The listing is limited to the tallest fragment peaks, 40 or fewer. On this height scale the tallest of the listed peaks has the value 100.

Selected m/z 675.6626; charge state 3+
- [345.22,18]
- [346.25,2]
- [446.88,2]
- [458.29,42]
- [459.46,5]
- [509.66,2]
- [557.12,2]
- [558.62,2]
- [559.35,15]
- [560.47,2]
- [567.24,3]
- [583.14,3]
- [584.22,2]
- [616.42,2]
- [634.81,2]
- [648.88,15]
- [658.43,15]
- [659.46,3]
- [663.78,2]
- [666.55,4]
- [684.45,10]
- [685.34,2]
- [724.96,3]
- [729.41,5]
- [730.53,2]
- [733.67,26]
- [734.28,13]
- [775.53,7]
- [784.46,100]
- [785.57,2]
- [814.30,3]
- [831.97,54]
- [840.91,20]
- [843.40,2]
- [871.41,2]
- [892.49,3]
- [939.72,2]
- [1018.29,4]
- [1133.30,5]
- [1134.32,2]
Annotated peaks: 784.46 = b13^2 | 831.97 = b14-H2O^2 | 458.29 = y4 | 733.67 = b12^2 | 840.91 = b14^2 | 345.22 = y3 | 559.35 = y5 | 658.43 = y6 | 648.88 = b10^2 | 684.45 = b11^2 | 775.53 = b13-H2O^2 | 459.46 = y4+i | 729.41 = y7 | 1133.30 = b9 | 1018.29 = b8 | 814.30 = b6 | 892.49 = y8 | 659.46 = y6+i | 724.96 = b12-H2O^2 | 567.24 = b9^2 | 560.47 = y5+i | 843.40 = a7 | 509.66 = b8^2 | 1134.32 = b9+i | 730.53 = y7+i | 871.41 = b7
Candidate sequences:
  NQWQQEGFDYAVTLPTK: firm, 99%
Modified residues: none
Monoisotopic mass: 2023.9640 Da
Bond coverage: 9 of 16
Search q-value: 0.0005
Organism: Butyrivibrio fibrisolvens

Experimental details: Recorded for this sample: medium: YCFA medium. Cleavage enzyme: trypsin. How were the ions fragmented? By CID. Expect fragment mass errors of up to 0.5 m/z.